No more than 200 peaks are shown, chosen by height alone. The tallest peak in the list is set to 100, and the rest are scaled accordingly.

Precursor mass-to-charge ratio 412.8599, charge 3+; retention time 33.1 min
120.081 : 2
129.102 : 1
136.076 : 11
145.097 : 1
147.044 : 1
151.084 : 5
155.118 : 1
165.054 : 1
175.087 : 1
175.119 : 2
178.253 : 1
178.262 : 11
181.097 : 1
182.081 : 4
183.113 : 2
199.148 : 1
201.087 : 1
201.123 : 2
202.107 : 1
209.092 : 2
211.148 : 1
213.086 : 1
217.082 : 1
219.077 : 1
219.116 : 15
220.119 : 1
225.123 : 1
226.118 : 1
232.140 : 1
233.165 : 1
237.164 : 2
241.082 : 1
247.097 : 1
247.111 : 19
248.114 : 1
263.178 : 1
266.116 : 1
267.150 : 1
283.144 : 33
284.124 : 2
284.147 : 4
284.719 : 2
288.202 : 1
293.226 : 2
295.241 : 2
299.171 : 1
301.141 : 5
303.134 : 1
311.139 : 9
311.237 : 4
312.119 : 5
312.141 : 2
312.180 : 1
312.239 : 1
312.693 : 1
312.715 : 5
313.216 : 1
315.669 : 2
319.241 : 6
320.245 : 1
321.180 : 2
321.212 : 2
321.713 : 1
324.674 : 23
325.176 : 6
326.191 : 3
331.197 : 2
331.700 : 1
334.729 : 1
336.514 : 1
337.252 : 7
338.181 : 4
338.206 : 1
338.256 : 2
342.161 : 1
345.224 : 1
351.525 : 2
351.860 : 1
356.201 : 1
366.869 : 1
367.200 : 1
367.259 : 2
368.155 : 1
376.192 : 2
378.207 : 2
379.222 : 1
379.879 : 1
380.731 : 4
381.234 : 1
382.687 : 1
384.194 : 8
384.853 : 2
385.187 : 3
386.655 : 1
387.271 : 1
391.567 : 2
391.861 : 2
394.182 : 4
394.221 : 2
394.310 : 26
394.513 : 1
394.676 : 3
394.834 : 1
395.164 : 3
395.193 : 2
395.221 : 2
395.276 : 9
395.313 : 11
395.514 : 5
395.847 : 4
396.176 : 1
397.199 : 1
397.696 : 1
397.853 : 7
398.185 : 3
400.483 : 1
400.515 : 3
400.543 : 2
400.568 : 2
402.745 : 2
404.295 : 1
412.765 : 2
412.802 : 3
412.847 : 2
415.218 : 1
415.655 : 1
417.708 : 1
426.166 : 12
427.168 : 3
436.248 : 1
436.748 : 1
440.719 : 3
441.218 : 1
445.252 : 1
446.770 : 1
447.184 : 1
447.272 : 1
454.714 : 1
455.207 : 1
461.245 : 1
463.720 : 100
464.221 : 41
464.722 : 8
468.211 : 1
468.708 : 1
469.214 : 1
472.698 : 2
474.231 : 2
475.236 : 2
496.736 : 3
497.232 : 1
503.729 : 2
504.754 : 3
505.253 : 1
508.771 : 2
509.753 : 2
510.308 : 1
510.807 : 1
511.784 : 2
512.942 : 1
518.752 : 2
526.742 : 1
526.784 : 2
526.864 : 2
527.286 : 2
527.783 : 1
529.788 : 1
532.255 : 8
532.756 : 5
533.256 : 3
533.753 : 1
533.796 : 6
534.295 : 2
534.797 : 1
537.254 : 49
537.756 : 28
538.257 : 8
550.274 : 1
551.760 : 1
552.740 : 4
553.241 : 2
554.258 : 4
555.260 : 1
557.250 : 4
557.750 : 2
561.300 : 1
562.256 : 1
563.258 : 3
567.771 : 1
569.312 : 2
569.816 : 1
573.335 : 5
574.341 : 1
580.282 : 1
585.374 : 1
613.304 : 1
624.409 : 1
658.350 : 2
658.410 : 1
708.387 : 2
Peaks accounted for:
182.081: y1 +Y
338.181: y2 +R
554.258: y4 +SE
463.720: y7(2+) +DTR
537.254: y8(2+) +F
311.139: b2 +YF
426.166: b3 +D
342.161: b5(2+) +TR
397.199: y6-18(2+)
397.696: y6-17(2+)
454.714: y7-18(2+)
455.207: y7-17(2+)
283.144: a2
217.082: int. DT
474.231: int. TRSE
120.081: imm. F
136.076: imm. Y
284.147: a2 M+1
312.141: b2 M+1
427.168: b3 M+1
464.221: y7(2+) M+1
464.722: y7(2+) M+2
537.756: y8(2+) M+1
538.257: y8(2+) M+2
555.260: y4 M+1
Hits:
1. YFDTRSERY, firm, 99%
Explained intensity: 44%; Observed mass: 1235.558 Da

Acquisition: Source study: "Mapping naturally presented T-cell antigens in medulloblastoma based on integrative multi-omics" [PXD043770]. Sample: Homo sapiens. Recorded for this sample: material: brain tumor tissue; clinical group: medulloblastoma; extract: HLA class I immunoprecipitation (W6/32). Undigested sample; no protease applied. How were the spectra acquired? On Orbitrap Fusion Lumos, using CID.